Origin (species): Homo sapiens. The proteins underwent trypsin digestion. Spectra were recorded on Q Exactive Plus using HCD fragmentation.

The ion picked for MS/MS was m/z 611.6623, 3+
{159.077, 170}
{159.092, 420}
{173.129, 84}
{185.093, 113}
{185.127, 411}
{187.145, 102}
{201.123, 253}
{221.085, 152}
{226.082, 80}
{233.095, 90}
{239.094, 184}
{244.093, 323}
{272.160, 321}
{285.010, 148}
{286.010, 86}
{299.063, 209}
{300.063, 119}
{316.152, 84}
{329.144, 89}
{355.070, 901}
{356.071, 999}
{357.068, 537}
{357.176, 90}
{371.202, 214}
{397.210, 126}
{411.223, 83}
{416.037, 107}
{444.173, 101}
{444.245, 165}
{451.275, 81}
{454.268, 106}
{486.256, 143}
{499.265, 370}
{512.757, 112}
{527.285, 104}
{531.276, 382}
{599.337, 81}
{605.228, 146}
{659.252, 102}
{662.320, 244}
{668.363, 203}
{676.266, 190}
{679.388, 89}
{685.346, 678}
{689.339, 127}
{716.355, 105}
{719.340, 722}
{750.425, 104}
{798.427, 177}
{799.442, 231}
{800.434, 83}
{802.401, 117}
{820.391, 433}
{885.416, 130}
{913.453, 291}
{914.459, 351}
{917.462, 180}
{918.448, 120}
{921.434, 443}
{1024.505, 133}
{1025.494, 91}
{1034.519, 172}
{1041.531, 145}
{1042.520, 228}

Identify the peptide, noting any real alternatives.
TGIVDISILTTGMSATSR(+10.01)
Match probability: 0.99

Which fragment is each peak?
[(159.077, "b2"), (185.127, "y1"), (272.160, "b3"), (316.152, "internal DIS"), (444.245, "y4"), (486.256, "b5"), (531.276, "y5"), (599.337, "b6"), (662.320, "y6"), (668.363, "b7-H2O"), (719.340, "y7"), (820.391, "y8"), (921.434, "y9"), (1034.519, "y10")]

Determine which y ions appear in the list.
y1, y4, y5, y6, y7, y8, y9 and y10.